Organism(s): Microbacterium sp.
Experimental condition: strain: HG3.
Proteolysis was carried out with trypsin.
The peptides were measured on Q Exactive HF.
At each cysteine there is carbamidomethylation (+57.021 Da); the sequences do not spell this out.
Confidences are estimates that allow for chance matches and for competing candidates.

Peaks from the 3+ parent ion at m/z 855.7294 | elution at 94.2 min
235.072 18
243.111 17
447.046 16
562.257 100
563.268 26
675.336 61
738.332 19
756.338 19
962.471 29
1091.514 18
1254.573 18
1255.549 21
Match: M[Oxidation]SFFVQPTEEVYEGMVIGENSR (0.90)
PTMs: oxidation on M1
Error: +3.9 ppm
Residues the ladder does not order: M1-S2, F3-Q6, P7-V11, G14-V16, G18-R22
Peaks accounted for: y5 at 562.257, y6 at 675.336, y9 at 962.471, y10 at 1091.514, y11 at 1254.573, b2 at 235.072, b6 at 756.338, b6-H2O at 738.332